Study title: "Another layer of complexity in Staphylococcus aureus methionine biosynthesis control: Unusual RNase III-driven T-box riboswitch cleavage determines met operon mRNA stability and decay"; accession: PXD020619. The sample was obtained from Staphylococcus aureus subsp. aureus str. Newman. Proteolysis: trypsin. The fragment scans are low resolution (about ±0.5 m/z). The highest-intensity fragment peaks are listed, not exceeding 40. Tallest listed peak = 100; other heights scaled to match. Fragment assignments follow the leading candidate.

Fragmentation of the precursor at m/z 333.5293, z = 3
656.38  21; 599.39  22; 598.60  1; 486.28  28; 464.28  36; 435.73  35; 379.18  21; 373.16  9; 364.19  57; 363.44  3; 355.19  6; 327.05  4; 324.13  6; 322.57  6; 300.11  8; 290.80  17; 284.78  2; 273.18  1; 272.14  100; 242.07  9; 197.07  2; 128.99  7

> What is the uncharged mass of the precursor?
Applying (m/z − 1.00728) × 3 yields 997.566 Da.

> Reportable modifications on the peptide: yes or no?
No reportable modification.

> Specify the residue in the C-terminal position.
Arginine, i.e. R.

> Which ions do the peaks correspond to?
y2 +PR 272.14, y5^2 +TRD 322.57, y6^2 +L 379.18, y7^2 +L 435.73, y7^3 290.80, y8^2 +G 464.28, b2 +AG 128.99, b3 +L 242.07, b4 +L 355.19, b7^2 +TRD 364.19

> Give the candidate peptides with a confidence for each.
  AGLLTRDPR 99%

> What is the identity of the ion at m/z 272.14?
The signal at m/z 272.14 corresponds to y2, namely the last 2 residues (PR), charge 1+.

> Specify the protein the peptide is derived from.
Small ribosomal subunit protein uS9 (rpsI, A6QJ59), residues 101 to 109.